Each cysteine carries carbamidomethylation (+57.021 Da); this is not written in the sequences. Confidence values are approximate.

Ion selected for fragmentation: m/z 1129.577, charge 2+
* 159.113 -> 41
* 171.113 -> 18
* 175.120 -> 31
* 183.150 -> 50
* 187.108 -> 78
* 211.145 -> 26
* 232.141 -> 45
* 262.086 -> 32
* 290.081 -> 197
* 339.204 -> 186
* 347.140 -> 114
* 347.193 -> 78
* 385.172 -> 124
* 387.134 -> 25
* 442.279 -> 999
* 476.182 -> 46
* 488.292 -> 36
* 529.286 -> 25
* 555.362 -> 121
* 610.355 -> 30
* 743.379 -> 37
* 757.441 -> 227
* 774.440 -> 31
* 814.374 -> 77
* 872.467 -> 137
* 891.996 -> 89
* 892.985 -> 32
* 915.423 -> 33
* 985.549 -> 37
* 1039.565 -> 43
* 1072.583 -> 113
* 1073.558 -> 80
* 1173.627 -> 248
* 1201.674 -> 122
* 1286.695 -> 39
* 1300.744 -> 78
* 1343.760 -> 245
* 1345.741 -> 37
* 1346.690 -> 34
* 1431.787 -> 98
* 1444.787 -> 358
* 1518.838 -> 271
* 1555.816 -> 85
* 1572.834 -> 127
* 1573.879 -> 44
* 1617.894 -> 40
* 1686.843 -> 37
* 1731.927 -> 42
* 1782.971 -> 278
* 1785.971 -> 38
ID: SVCEPLQTGITSIDAMIPIGR
Estimated confidence: almost certain, 99%
Precursor neutral mass: 2257.139 Da
Annotated peaks:
175.12	y_1
232.14	y_2
442.28	y_4
555.36	y_5
757.44	y_7
872.47	y_8
985.55	y_9
1072.58	y_10
1173.63	y_11
1444.79	y_14
1572.83	y_15
1782.97	y_17
892.00	y_17^2+
187.11	b_2
347.14	b_3
476.18	b_4
814.37	b_7
915.42	b_8
1555.82	y_15-NH3
159.11	a_2
171.11	GI internal
183.15	PL-CO internal
211.15	PL internal
262.09	CE-CO internal
290.08	CE internal
339.20	PLQ internal
387.13	CEP internal
610.36	PLQTGI internal

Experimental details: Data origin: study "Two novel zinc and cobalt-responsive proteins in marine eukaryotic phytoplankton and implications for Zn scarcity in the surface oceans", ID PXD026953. Conditions of this sample: organism: Thalassiosira pseudonana; strain: CCMP1335; material: whole cells; treatment: zinc added (no cobalt); time: log phase; medium: EDTA-buffered trace metal seawater medium. Digestion protease: trypsin. The instrument in this experiment was Q Exactive.